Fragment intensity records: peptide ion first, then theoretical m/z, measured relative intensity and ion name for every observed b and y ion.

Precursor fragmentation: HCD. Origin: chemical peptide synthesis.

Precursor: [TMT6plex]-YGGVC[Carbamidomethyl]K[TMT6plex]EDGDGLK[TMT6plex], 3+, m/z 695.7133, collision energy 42
376.276 : 580 (y(1))
393.234 : 320 (b(1))
450.255 : 160 (b(2))
489.360 : 80 (y(2))
507.276 : 280 (b(3))
546.381 : 1000 (y(3))
562.320 : 70 (b(6)^2+)
606.345 : 160 (b(4))
626.842 : 70 (b(7)^2+)
660.382 : 30 (y(8)^2+)
661.408 : 60 (y(4))
684.355 : 370 (b(8)^2+)
712.866 : 20 (b(9)^2+)
718.430 : 480 (y(5))
740.398 : 50 (y(9)^2+)
766.376 : 80 (b(5))
770.379 : 270 (b(10)^2+)
798.890 : 70 (b(11)^2+)
818.442 : 20 (y(11)^2+)
833.457 : 130 (y(6))
846.953 : 110 (y(12)^2+)
962.499 : 60 (y(7))

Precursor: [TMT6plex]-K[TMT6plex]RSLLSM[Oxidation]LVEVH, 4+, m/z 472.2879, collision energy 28
156.077 : 1000 (y(1))
255.145 : 220 (y(2))
277.525 : 10 (b(3)^3+)
315.220 : 10 (b(4)^3+)
352.915 : 20 (b(5)^3+)
381.925 : 50 (b(6)^3+)
384.188 : 40 (y(3))
430.937 : 250 (b(7)^3+)
468.632 : 310 (b(8)^3+)
483.256 : 80 (y(4))
501.655 : 170 (b(9)^3+)
528.868 : 20 (b(5)^2+)
544.669 : 530 (b(10)^3+)
572.384 : 50 (b(6)^2+)
577.692 : 150 (b(11)^3+)
596.340 : 40 (y(5))
645.902 : 100 (b(7)^2+)
702.444 : 130 (b(8)^2+)
751.978 : 60 (b(9)^2+)
816.500 : 170 (b(10)^2+)

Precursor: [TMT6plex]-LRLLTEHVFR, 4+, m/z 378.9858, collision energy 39
175.119 : 640 (y(1))
211.132 : 10 (y(3)^2+)
250.181 : 320 (b(2)^2+)
279.661 : 180 (y(4)^2+)
306.723 : 100 (b(3)^2+)
322.187 : 1000 (y(2))
343.254 : 90 (b(1))
363.265 : 120 (b(4)^2+)
364.896 : 40 (b(7)^3+)
394.706 : 30 (y(6)^2+)
413.789 : 210 (b(5)^2+)
421.256 : 860 (y(3))
478.311 : 580 (b(6)^2+)
499.355 : 30 (b(2))
546.840 : 60 (b(7)^2+)
558.315 : 120 (y(4))
612.439 : 10 (b(3))
687.357 : 30 (y(5))
725.523 : 20 (b(4))
788.405 : 20 (y(6))
826.571 : 30 (b(5))
955.614 : 60 (b(6))

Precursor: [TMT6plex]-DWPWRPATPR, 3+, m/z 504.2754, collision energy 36
175.119 : 270 (y(1))
271.158 : 90 (y(5)^2+)
272.172 : 90 (y(2))
345.197 : 620 (b(1))
349.209 : 30 (y(6)^2+)
373.219 : 40 (y(3))
442.248 : 10 (y(7)^2+)
444.257 : 80 (y(4))
485.758 : 240 (b(5)^2+)
490.775 : 120 (y(8)^2+)
531.276 : 500 (b(2))
541.309 : 810 (y(5))
569.803 : 80 (b(7)^2+)
583.815 : 1000 (y(9)^2+)
620.327 : 210 (b(8)^2+)
628.329 : 60 (b(3))
668.854 : 40 (b(9)^2+)
697.410 : 60 (y(6))
814.409 : 70 (b(4))

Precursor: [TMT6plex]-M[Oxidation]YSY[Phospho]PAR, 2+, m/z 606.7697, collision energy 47
175.119 : 1000 (y(1))
246.156 : 40 (y(2))
343.209 : 300 (y(3))
377.206 : 70 (b(1))
540.269 : 50 (b(2))
586.238 : 120 (y(4))
627.301 : 50 (b(3))
673.271 : 110 (y(5))
836.334 : 140 (y(6))
870.331 : 10 (b(4))

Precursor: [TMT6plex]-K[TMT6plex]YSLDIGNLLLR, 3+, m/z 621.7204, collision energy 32
175.119 : 310 (y(1))
288.203 : 20 (y(2))
294.218 : 80 (b(1)^2+)
375.749 : 70 (b(2)^2+)
401.287 : 20 (y(3))
419.265 : 190 (b(3)^2+)
475.807 : 120 (b(4)^2+)
514.371 : 20 (y(4))
533.321 : 1000 (b(5)^2+)
589.863 : 160 (b(6)^2+)
618.374 : 110 (b(7)^2+)
628.414 : 20 (y(5))
675.395 : 500 (b(8)^2+)
685.436 : 160 (y(6))
731.937 : 530 (b(9)^2+)
788.479 : 350 (b(10)^2+)
798.520 : 370 (y(7))
845.021 : 140 (b(11)^2+)
913.547 : 120 (y(8))
1026.631 : 70 (y(9))
1113.663 : 50 (y(10))
1276.726 : 40 (y(11))

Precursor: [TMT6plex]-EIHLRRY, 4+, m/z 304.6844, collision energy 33
182.081 : 30 (y(1))
247.645 : 30 (y(3)^2+)
248.814 : 170 (y(5)^3+)
304.187 : 560 (y(4)^2+)
305.182 : 40 (b(3)^2+)
338.182 : 90 (y(2))
359.213 : 1000 (b(1))
372.717 : 680 (y(5)^2+)
429.259 : 120 (y(6)^2+)
472.297 : 110 (b(2))
494.283 : 30 (y(3))
607.367 : 10 (y(4))
609.356 : 10 (b(3))

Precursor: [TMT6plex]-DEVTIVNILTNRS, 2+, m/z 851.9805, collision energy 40
262.151 : 110 (y(2))
345.197 : 860 (b(1))
376.194 : 110 (y(3))
474.240 : 1000 (b(2))
477.242 : 110 (y(4))
573.308 : 490 (b(3))
590.326 : 110 (y(5))
674.356 : 740 (b(4))
703.410 : 80 (y(6))
787.440 : 560 (b(5))
799.459 : 40 (b(12)^2+)
817.453 : 110 (y(7))
886.508 : 290 (b(6))
916.521 : 120 (y(8))
1000.551 : 350 (b(7))
1029.605 : 90 (y(9))
1113.635 : 70 (b(8))
1130.653 : 120 (y(10))
1229.721 : 80 (y(11))
1358.764 : 90 (y(12))
1441.810 : 10 (b(11))